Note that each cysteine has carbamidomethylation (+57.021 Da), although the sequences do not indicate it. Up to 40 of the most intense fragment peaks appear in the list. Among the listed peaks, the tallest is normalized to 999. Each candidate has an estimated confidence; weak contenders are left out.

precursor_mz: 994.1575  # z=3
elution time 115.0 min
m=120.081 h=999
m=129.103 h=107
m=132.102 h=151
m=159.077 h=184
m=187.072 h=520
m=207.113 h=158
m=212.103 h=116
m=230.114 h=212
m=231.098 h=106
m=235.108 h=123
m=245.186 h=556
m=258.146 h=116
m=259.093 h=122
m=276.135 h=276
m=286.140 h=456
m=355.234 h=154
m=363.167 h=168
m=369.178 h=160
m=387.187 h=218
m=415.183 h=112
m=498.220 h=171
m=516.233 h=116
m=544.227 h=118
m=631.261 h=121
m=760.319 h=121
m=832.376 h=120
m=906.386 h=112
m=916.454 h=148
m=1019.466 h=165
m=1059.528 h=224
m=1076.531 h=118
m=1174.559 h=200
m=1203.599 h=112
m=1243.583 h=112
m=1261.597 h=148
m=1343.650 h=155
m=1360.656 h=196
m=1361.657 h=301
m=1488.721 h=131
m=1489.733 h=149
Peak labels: y1+ (132.10), y2+ (245.19), b2+ (187.07), b3+ (286.14), b4+ (387.19), b5+ (516.23), b8+ (832.38), b10+ (1059.53), b11+ (1174.56), b12+ (1261.60), b13+ (1360.66), b14+ (1488.72), y3-H2O+ (355.23), b4-H2O+ (369.18), b5-H2O+ (498.22), b12-H2O+ (1243.58), b13-NH3+ (1343.65), a2+ (159.08), a3+ (258.15), int. SF-CO (207.11), int. QT-H2O (212.10), int. QT (230.11), int. TE (231.10), int. SF (235.11), int. EE (259.09), int. FQ (276.14), int. SFQ (363.17), int. N[+0.9840]GLE (415.18), F immonium (120.08), b13+ isotope (1361.66), b14+ isotope (1489.73)
Shortlist:
#1 DAVTETNTKVDSVQTQLN[+0.9840]GLEESFQLL, likely, 75%
#2 DAVTETNTKVDSVQTQ[+0.9840]LNGLEESFQLL, unlikely, 10%
Positional isomers that this scan does not fully resolve.
Observed mass: 2979.451 Da

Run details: Cleavage enzyme: Asp-N. Fragmentation: HCD; instrument: Orbitrap Exploris 480.